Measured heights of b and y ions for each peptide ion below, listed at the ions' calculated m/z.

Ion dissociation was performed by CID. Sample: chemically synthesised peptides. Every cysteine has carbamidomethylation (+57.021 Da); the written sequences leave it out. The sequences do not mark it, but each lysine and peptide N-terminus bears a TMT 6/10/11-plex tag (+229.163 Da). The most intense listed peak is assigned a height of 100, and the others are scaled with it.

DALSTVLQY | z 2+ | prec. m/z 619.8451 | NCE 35
310.140,18 (y2)
416.234,1 (b2)
423.224,22 (y3)
522.292,4 (y4)
529.318,50 (b3)
710.372,3 (y6)
717.398,13 (b5)
816.466,100 (b6)
929.551,47 (b7)
1057.609,3 (b8)

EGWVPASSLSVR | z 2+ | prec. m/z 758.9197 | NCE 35
274.187,1 (y2)
324.687,1 (y6++)
359.213,15 (b1)
360.206,2 (y7++)
361.219,1 (y3)
416.234,10 (b2)
458.267,2 (y9++)
474.303,3 (y4)
561.336,3 (y5)
602.314,57 (b3)
648.367,4 (y6)
701.382,78 (b4)
719.405,4 (y7)
798.435,5 (b5)
816.457,100 (y8)
869.472,6 (b6)
915.526,30 (y9)
956.504,4 (b7)
1043.536,4 (b8)
1101.605,9 (y10)
1156.620,3 (b9)
1158.627,30 (y11)
1243.652,6 (b10)
1342.720,7 (b11)

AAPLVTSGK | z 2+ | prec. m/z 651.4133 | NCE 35
301.207,34 (b1)
372.244,50 (b2)
376.276,21 (y1)
433.297,10 (y2)
465.795,2 (y7++)
469.297,3 (b3)
501.313,1 (y8++)
520.329,14 (y3)
582.381,16 (b4)
621.377,37 (y4)
681.450,20 (b5)
720.445,14 (y5)
782.497,6 (b6)
833.529,4 (y6)
869.529,4 (b7)
926.551,8 (b8)
930.582,100 (y7)
1001.619,23 (y8)

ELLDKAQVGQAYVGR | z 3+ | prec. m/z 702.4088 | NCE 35
232.140,2 (y2)
331.209,12 (y3)
359.213,29 (b1)
472.297,27 (b2)
494.272,7 (y4)
529.337,32 (b5++)
565.309,22 (y5)
585.381,29 (b3)
628.884,100 (b7++)
678.419,42 (b8++)
693.368,3 (y6)
703.409,16 (y11++)
706.929,6 (b9++)
750.389,39 (y7)
760.923,10 (y12++)
770.959,35 (b10++)
806.477,36 (b11++)
849.458,22 (y8)
874.007,22 (y14++)
888.009,18 (b12++)
937.543,9 (b13++)
966.054,17 (b14++)
977.516,16 (y9)
1048.553,11 (y10)
1057.666,1 (b5)
1128.703,2 (b6)
1256.761,1 (b7)

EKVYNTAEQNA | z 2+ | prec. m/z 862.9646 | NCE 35
332.156,1 (y3)
359.213,2 (b1)
532.236,1 (y5)
546.826,10 (b5++)
597.350,9 (b6++)
633.284,14 (y6)
683.862,8 (y10++)
697.390,44 (b8++)
716.471,2 (b2)
747.327,9 (y7)
761.419,34 (b9++)
815.539,12 (b3)
818.441,100 (b10++)
910.390,1 (y8)
978.602,6 (b4)
1092.645,5 (b5)
1193.693,3 (b6)
1264.730,4 (b7)
1393.773,7 (b8)